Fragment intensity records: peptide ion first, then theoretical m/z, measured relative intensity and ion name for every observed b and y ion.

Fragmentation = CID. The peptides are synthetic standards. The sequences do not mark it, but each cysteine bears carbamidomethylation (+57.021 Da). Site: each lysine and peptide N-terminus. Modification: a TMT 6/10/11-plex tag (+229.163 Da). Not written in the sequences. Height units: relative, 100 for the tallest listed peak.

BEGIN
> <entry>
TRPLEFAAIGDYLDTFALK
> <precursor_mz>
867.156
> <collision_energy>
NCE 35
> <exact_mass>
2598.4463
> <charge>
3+
331.218;1.0% b1
376.276;40.0% y1
413.753;4.0% b5++
462.274;3.0% y6++
487.319;4.0% b2
489.360;34.0% y2
522.806;4.0% b7++
558.324;17.0% b8++
560.397;43.0% y3
584.372;2.0% b3
600.347;5.0% y8++
614.866;12.0% b9++
643.377;8.0% b10++
657.861;4.0% y9++
686.372;4.0% y10++
697.456;6.0% b4
700.890;100.0% b11++
707.465;30.0% y4
778.432;5.0% y12++
782.422;58.0% b12++
808.513;39.0% y5
813.951;10.0% y13++
826.498;9.0% b5
838.964;86.0% b13++
887.485;5.0% y14++
896.478;73.0% b14++
923.540;49.0% y6
947.001;37.0% b15++
973.567;4.0% b6
1008.548;2.0% y16++
1020.536;37.0% b16++
1036.624;17.0% y7
1044.604;7.0% b7
1056.054;64.0% b17++
1057.075;21.0% y17++
1112.596;34.0% b18++
1115.641;10.0% b8
1135.125;2.0% y18++
1199.687;18.0% y8
1228.725;6.0% b9
1285.747;2.0% b10
1314.714;3.0% y9
1371.736;10.0% y10
1400.774;4.0% b11
1484.820;2.0% y11
1563.837;2.0% b12
1791.948;1.0% b14
END

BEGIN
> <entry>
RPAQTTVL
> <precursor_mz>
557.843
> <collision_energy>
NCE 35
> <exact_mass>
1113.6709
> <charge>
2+
231.170;3.0% y2
341.714;3.0% b4++
386.271;9.0% b1
392.237;5.0% b5++
433.266;18.0% y4
442.761;63.0% b6++
483.324;22.0% b2
492.295;100.0% b7++
682.420;4.0% b4
729.414;3.0% y7
783.467;4.0% b5
884.515;15.0% b6
983.584;4.0% b7
END

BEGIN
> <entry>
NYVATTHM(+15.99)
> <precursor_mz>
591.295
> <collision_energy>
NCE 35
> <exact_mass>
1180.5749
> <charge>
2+
303.112;40.0% y2
344.213;5.0% b1
404.160;24.0% y3
419.692;1.0% y7++
505.208;17.0% y4
507.276;12.0% b2
508.772;93.0% b7++
576.245;22.0% y5
606.345;22.0% b3
675.313;4.0% y6
677.382;38.0% b4
778.430;45.0% b5
838.376;4.0% y7
879.477;100.0% b6
1016.536;17.0% b7
END